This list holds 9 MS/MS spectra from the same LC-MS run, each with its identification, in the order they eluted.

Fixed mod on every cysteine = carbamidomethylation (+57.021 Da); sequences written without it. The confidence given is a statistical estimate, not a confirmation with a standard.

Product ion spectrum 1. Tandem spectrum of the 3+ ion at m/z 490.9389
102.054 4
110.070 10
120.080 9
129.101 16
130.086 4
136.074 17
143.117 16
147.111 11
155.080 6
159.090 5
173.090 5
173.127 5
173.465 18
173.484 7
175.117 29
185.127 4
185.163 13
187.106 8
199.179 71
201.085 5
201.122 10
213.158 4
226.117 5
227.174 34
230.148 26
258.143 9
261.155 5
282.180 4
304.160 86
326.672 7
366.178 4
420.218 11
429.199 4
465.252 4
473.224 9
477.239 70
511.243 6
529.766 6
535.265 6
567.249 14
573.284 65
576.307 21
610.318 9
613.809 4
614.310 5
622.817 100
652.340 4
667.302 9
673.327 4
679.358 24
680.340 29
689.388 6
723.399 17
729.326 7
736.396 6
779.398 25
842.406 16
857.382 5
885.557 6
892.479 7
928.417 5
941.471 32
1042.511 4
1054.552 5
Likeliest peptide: LLVSLAQGNRDER (prob. 99%)
Calculated mass: 1469.7950 Da | Intensity explained: 50% | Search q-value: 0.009
Peak assignments: 622.817 = y11++, 304.160 = y2, 199.179 = a2, 573.284 = y10++, 227.174 = b2, 175.117 = y1, 679.358 = y12++, 185.163 = int LV-CO, 201.122 = int SL, 473.224 = y8++, 187.106 = int VS, 729.326 = y6-NH3, 529.766 = y9++, 614.310 = y11-H2O++ isotope, 173.127 = int SL-CO, 857.382 = y7-NH3, 928.417 = y8-NH3, 185.127 = int LA, 613.809 = y11-H2O++, 213.158 = int LV, 102.054 = Imm-E
Likely interfering peptide: SQVHDIVLVGGSTR (3+, m/z 489.94): 420.218 = y4, 477.239 = y5, 567.249 = b5, 576.307 = y6, 689.388 = y7, 779.398 = b7, 892.479 = b8

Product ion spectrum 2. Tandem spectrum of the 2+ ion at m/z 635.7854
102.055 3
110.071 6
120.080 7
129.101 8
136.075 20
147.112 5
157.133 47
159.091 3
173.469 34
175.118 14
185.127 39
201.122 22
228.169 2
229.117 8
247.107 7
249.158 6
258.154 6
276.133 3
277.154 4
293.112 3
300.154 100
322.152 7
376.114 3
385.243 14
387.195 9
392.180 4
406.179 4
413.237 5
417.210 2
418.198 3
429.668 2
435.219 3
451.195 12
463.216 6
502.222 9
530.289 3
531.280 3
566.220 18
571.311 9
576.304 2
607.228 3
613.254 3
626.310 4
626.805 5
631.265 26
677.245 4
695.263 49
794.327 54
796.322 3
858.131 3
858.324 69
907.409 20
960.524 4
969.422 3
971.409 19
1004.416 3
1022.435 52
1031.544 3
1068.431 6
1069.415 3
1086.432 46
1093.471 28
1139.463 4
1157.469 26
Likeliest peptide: IADLYEDEM(+15.99)R (prob. 99%)
Calculated mass: 1269.5547 Da | Intensity explained: 84% | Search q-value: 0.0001
Peak assignments: 300.154 = b3, 858.324 = y6, 794.327 = y6-CH4SO, 1022.435 = y8-CH4SO, 695.263 = y5, 157.133 = a2, 1086.432 = y8, 185.127 = b2, 1093.471 = y9-CH4SO, 631.265 = y5-CH4SO, 1157.469 = y9, 201.122 = int DL-CO, 136.075 = Imm-Y, 907.409 = y7-CH4SO, 971.409 = y7, 566.220 = y4, 385.243 = a4, 175.118 = y1, 451.195 = y3, 502.222 = y4-CH4SO, 387.195 = y3-CH4SO, 229.117 = int DL, 322.152 = y2, 258.154 = y2-CH4SO, 1068.431 = y8-H2O, 249.158 = int LY-CO, 463.216 = int ADLY, 413.237 = b4, 277.154 = int LY, 1139.463 = y9-H2O, 392.180 = int DLY, 1069.415 = y8-NH3, 102.055 = Imm-E, 293.112 = int YE, 576.304 = b5, 429.668 = y6++

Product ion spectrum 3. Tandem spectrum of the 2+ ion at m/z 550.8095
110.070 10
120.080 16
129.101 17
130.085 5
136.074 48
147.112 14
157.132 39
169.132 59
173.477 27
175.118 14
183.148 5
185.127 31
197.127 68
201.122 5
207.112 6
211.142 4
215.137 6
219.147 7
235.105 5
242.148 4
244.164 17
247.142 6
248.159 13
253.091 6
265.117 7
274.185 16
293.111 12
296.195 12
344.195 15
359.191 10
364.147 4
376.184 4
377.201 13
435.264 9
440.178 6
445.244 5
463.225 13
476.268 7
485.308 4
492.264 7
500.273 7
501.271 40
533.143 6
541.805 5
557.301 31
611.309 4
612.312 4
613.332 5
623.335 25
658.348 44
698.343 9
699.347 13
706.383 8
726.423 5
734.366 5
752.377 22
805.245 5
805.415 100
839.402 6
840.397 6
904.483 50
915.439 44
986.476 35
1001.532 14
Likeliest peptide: VPVFTGPEVR (prob. 99%)
Calculated mass: 1099.6026 Da | Intensity explained: 47% | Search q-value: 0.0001
Peak assignments: 805.415 = y7, 197.127 = b2, 169.132 = a2, 904.483 = y8, 658.348 = y6, 501.271 = y9++, 557.301 = y5, 120.080 = Imm-F, 274.185 = y2, 344.195 = int PVF, 175.118 = y1, 1001.532 = y9, 296.195 = b3, 492.264 = y9-H2O++, 219.147 = int VF-CO, 247.142 = int VF, 541.805 = precursor-H2O++, 445.244 = int PVFT

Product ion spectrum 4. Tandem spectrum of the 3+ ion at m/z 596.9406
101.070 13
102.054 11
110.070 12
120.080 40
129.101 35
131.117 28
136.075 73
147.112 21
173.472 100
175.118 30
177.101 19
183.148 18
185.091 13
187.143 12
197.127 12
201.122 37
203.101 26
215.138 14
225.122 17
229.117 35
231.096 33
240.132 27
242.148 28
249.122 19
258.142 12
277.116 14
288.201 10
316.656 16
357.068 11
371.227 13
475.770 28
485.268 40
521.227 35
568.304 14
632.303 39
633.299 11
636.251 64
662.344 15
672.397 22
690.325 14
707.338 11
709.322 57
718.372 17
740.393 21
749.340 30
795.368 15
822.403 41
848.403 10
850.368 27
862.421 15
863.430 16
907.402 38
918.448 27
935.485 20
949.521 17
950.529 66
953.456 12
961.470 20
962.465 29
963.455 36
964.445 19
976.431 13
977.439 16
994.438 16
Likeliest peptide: KGADIM(+15.99)YSGTIDCWR (prob. 99%)
Calculated mass: 1787.7971 Da | Intensity explained: 34% | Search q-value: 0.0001
Peak assignments: 136.075 = Imm-Y, 636.251 = y4, 709.322 = y11++, 485.268 = b5, 120.080 = b3-H2O++, 632.303 = b6, 907.402 = y7, 521.227 = y3, 749.340 = y5, 175.118 = y1, 240.132 = b3-NH3, 316.656 = b6++, 994.438 = y8, 795.368 = b7, 568.304 = b6-CH4SO, 976.431 = y8-H2O

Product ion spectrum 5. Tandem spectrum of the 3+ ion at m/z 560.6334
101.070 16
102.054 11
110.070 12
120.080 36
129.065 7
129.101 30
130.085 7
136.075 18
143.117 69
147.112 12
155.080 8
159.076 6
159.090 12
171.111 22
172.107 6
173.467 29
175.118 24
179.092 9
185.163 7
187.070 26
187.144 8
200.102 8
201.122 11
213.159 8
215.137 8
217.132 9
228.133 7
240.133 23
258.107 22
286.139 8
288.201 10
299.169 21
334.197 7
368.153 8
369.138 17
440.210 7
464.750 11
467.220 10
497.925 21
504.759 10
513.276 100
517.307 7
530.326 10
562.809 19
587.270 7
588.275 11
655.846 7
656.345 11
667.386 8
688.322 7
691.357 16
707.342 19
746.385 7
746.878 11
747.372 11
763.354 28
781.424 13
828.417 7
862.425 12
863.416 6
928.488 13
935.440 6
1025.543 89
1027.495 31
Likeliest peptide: AVQAGEVPFNHEILR (prob. 99%)
Calculated mass: 1678.8791 Da | Intensity explained: 61% | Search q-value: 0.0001 | Protein's organism: Labeo rohita
Peak assignments: 513.276 = y8++, 1025.543 = y8, 143.117 = a2, 120.080 = Imm-F, 187.070 = int GE, 175.118 = y1, 258.107 = int AGE, 171.111 = b2, 299.169 = b3, 562.809 = y9++, 691.357 = y12++, 101.070 = Imm-Q, 781.424 = y6, 928.488 = y7, 110.070 = Imm-H, 102.054 = Imm-E, 746.878 = y13-NH3++, 464.750 = y7++, 656.345 = y11++ isotope, 530.326 = y4, 504.759 = y8-NH3++, 288.201 = y2, 286.139 = int GEV, 667.386 = y5, 200.102 = int QA, 688.322 = b13-NH3++, 228.133 = int VQ, 655.846 = y11++, 129.065 = int AG, 334.197 = y5++, 746.385 = y13-H2O++, 172.107 = int QA-CO, 159.076 = int GE-CO

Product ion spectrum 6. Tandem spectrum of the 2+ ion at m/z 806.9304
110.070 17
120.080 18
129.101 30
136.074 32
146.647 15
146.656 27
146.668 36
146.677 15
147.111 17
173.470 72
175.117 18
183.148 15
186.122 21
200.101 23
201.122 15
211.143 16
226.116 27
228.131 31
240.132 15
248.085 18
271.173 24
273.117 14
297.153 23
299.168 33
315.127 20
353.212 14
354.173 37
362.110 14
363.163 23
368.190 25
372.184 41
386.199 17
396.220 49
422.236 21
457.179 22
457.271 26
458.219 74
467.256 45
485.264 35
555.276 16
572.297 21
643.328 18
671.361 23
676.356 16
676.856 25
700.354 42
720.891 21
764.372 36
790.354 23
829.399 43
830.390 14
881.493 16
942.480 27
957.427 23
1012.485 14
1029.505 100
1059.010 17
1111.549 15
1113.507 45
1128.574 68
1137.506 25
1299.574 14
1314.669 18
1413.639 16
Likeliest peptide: QSAVVSLVADSPSPQK (prob. 85%)
Calculated mass: 1611.8468 Da | Intensity explained: 22% | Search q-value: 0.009
Peak assignments: 1128.574 = y11, 467.256 = b5-H2O, 829.399 = y8, 485.264 = b5, 129.101 = y1-H2O, 457.271 = a5, 368.190 = b4-H2O, 572.297 = b6, 643.328 = y6, 386.199 = b4, 147.111 = y1, 555.276 = b6-NH3, 1111.549 = y11-NH3

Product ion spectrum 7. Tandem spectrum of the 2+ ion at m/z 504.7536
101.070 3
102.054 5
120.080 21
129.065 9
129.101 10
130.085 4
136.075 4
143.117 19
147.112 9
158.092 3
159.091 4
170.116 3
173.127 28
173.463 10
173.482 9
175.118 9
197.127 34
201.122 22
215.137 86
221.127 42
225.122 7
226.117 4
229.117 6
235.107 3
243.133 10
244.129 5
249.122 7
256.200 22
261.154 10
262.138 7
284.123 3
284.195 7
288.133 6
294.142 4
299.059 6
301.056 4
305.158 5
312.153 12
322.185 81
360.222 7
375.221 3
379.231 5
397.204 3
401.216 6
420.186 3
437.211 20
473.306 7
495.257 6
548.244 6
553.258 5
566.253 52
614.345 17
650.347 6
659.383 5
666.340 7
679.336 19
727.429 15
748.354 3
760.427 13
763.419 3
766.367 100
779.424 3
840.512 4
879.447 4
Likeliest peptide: EISLEDFR (prob. 99%)
Calculated mass: 1007.4924 Da | Intensity explained: 57% | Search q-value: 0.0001
Peak assignments: 766.367 = y6, 215.137 = a2, 322.185 = y2, 566.253 = y4, 173.127 = int IS-CO, 201.122 = int IS, 120.080 = Imm-F, 437.211 = y3, 679.336 = y5, 312.153 = b3-H2O, 243.133 = b2, 175.118 = y1, 225.122 = b2-H2O, 548.244 = y4-H2O, 305.158 = y2-NH3, 102.054 = a1, 879.447 = y7, 158.092 = y1-NH3, 748.354 = y6-H2O, 420.186 = y3-NH3

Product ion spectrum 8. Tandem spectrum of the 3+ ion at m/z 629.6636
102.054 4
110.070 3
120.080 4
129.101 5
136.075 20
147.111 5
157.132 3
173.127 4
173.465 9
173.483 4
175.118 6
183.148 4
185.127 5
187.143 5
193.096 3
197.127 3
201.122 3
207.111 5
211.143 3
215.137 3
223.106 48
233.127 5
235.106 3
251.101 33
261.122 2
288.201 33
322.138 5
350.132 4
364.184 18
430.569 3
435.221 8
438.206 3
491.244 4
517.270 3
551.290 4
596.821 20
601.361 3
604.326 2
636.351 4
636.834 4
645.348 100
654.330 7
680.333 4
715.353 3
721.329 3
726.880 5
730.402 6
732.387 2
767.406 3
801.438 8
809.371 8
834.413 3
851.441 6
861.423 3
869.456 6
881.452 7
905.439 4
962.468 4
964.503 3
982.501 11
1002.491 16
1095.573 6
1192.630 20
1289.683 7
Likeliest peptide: SYIAYPPLTNIHNDLR (prob. 99%)
Calculated mass: 1885.9686 Da | Intensity explained: 72% | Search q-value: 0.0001
Peak assignments: 645.348 = y11++, 223.106 = a2, 251.101 = b2, 288.201 = y2, 596.821 = y10++, 1192.630 = y10, 136.075 = Imm-Y, 364.184 = b3, 982.501 = y8, 435.221 = b4, 654.330 = y5, 881.452 = y7, 1289.683 = y11, 175.118 = y1, 1095.573 = y9, 233.127 = int YP-CO, 207.111 = int AY-CO, 185.127 = int IA, 726.880 = y12++, 187.143 = int LT-CO, 636.834 = y11-NH3++, 183.148 = int PL-CO, 211.143 = int PL, 215.137 = int LT, 157.132 = int IA-CO, 197.127 = int LT-H2O, 110.070 = Imm-H, 235.106 = int AY, 517.270 = y4, 767.406 = y6, 261.122 = int YP

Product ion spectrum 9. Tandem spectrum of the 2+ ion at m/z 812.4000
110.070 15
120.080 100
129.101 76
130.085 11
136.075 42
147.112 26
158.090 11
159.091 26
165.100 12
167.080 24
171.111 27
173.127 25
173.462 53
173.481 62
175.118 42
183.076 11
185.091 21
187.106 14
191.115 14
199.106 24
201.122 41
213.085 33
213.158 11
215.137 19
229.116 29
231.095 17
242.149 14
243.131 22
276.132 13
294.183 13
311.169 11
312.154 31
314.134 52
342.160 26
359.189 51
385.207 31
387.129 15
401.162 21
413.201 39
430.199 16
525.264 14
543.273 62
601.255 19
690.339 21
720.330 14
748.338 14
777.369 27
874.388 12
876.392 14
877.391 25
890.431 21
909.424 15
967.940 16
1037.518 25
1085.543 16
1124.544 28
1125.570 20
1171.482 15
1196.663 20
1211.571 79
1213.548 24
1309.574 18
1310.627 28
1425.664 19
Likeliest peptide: TPDVSSFLSFPSPDK (prob. 99%)
Calculated mass: 1622.7828 Da | Intensity explained: 47% | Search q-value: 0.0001
Peak assignments: 120.080 = Imm-F, 1211.571 = y11, 129.101 = y1-H2O, 543.273 = y5, 314.134 = b3, 359.189 = y3, 413.201 = b4, 312.154 = int PDV, 385.207 = a4, 1310.627 = y12, 1124.544 = y10, 171.111 = a2, 777.369 = y7, 147.112 = y1, 342.160 = y3-NH3, 1037.518 = y9, 199.106 = b2, 690.339 = y6, 1425.664 = y13, 525.264 = y5-H2O, 130.085 = y1-NH3

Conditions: Sample origin: Labeo rohita. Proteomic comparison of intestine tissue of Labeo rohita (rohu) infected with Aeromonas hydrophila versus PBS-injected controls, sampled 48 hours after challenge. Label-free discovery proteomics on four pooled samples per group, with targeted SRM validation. Sample conditions: material: intestine tissue; treatment: vehicle (PBS injection); time: 48 hours post infection. The digestion used trypsin. Measured on Orbitrap Fusion (HCD).